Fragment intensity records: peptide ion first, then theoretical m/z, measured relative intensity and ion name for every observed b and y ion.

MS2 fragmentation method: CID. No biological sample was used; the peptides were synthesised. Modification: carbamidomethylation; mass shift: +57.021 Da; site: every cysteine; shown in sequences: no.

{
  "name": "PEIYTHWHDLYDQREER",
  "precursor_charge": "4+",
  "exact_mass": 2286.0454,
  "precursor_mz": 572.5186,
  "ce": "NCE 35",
  "mz_values": [175.119, 197.107, 217.106, 227.103, 278.135, 295.156, 304.162, 340.187, 355.503, 359.186, 370.184, 371.182, 408.527, 431.540, 433.204, 454.213, 464.222, 498.231, 503.250, 516.239, 524.237, 532.751, 554.773, 561.926, 566.923, 589.305, 590.265, 595.608, 604.298, 612.286, 646.807, 649.963, 661.971, 680.816, 687.657, 717.364, 730.672, 741.357, 773.855, 785.852, 832.391, 842.385, 849.881, 892.909, 927.436, 974.440, 992.453, 995.454, 1030.982, 1056.974, 1064.495, 1095.504, 1108.538, 1179.522, 1292.606],
  "intensity_values": [4, 1, 1, 11, 1, 1, 14, 5, 3, 93, 2, 2, 2, 2, 3, 4, 6, 8, 4, 12, 4, 7, 45, 14, 1, 3, 10, 13, 3, 13, 5, 29, 17, 28, 77, 3, 31, 9, 16, 100, 1, 7, 1, 4, 3, 2, 1, 1, 1, 1, 2, 1, 1, 1, 1],
  "ann": ["y1", "y4^3", "y3^2", "b2", "y6^3", "y4^2", "y2", "b3", "b8^3", "y5^2", "y8^3", "b6^2", "y9^3", "b10^3", "y3", "y10^3", "b7^2", "y7^2", "b4", "y11^3", "b12^3", "b8^2", "y8^2", "y12^3", "b13^3", "y4", "b9^2", "y13^3", "b5", "y9^2", "b10^2", "y14^3", "b15^3", "y10^2", "y15^3", "y5", "y16^3", "b6", "y11^2", "b12^2", "y6", "y12^2", "b13^2", "y13^2", "b7", "y14^2", "b15^2", "y7", "y15^2", "b16^2", "b8", "y16^2", "y8", "b9", "b10"]
}

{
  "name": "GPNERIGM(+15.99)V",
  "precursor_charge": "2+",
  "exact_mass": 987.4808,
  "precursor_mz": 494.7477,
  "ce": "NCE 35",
  "mz_values": [155.081, 265.122, 269.124, 296.168, 322.143, 334.180, 362.690, 398.167, 417.711, 435.227, 436.208, 466.237, 554.268, 591.328, 667.352, 720.371, 724.374, 834.414, 871.409],
  "intensity_values": [3, 10, 2, 1, 20, 1, 1, 7, 8, 26, 100, 14, 38, 20, 45, 16, 16, 20, 3],
  "ann": ["b2", "y2", "b3", "y5^2", "y3", "b6^2", "b7^2", "b4", "y7^2", "y4", "b8^2", "y8^2", "b5", "y5", "b6", "y6", "b7", "y7", "b8"]
}

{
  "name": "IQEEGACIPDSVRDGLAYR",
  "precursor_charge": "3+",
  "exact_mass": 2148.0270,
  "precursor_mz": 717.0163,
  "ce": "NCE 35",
  "mz_values": [242.150, 290.166, 338.182, 347.680, 371.193, 409.219, 425.730, 475.264, 500.235, 518.780, 522.303, 557.257, 576.294, 579.325, 624.820, 628.294, 681.362, 761.378, 785.862, 788.324, 796.896, 814.373, 825.407, 850.453, 870.915, 889.928, 901.408, 906.433, 949.521, 954.449, 987.965, 998.461, 1018.479, 1036.553, 1113.488, 1200.520, 1248.633, 1299.589],
  "intensity_values": [7, 1, 1, 1, 3, 1, 1, 1, 4, 5, 1, 1, 1, 2, 27, 2, 7, 14, 1, 1, 5, 1, 26, 1, 1, 23, 4, 1, 1, 100, 1, 1, 2, 1, 1, 1, 1, 1],
  "ann": ["b2", "y5^2", "y2", "y6^2", "b3", "y3", "y7^2", "y8^2", "b4", "y9^2", "y4", "b5", "y10^2", "y5", "y11^2", "b6", "y12^2", "y13^2", "b14^2", "b7", "y14^2", "b15^2", "y15^2", "y7", "b16^2", "y16^2", "b8", "b17^2", "y8", "y17^2", "b18^2", "b9", "y18^2", "y9", "b10", "b11", "y11", "b12"]
}

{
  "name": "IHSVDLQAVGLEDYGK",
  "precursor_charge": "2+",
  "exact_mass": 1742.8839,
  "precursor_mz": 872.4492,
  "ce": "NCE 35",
  "mz_values": [251.150, 338.182, 367.198, 437.251, 476.243, 482.225, 482.267, 510.777, 540.272, 552.278, 567.319, 611.267, 654.328, 665.362, 689.354, 724.351, 747.378, 781.373, 793.420, 799.396, 864.457, 880.441, 951.478, 963.526, 1020.547, 1079.537, 1133.631, 1192.621, 1262.674, 1307.648, 1377.701, 1406.716, 1493.748, 1540.764, 1597.786, 1630.807],
  "intensity_values": [13, 6, 17, 3, 1, 12, 12, 1, 1, 18, 1, 18, 1, 19, 1, 12, 2, 97, 28, 1, 29, 26, 50, 74, 10, 26, 16, 34, 15, 39, 19, 25, 100, 10, 3, 1],
  "ann": ["b2", "b3", "y3", "b4", "y9^2", "y4", "b9^2", "b10^2", "y10^2", "b5", "b11^2", "y5", "y12^2", "b6", "b13^2", "y6", "y14^2", "y7", "b7", "b15^2", "b8", "y8", "y9", "b9", "b10", "y10", "b11", "y11", "b12", "y12", "b13", "y13", "y14", "b14", "b15", "y15"]
}

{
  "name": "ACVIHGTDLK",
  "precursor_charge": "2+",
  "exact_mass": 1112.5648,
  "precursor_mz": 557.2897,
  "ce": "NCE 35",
  "mz_values": [232.075, 260.197, 267.150, 291.147, 331.143, 335.680, 370.181, 375.224, 392.222, 427.695, 441.756, 444.228, 476.271, 484.237, 521.771, 533.293, 581.286, 638.308, 670.352, 739.356, 783.436, 854.383, 882.504, 967.467, 1042.535],
  "intensity_values": [9, 41, 1, 1, 13, 1, 1, 1, 2, 2, 8, 5, 2, 1, 11, 23, 15, 2, 33, 2, 34, 100, 18, 13, 1],
  "ann": ["b2", "y2", "y5^2", "b5^2", "b3", "y6^2", "b7^2", "y3", "y7^2", "b8^2", "y8^2", "b4", "y4", "b9^2", "y9^2", "y5", "b5", "b6", "y6", "b7", "y7", "b8", "y8", "b9", "y9"]
}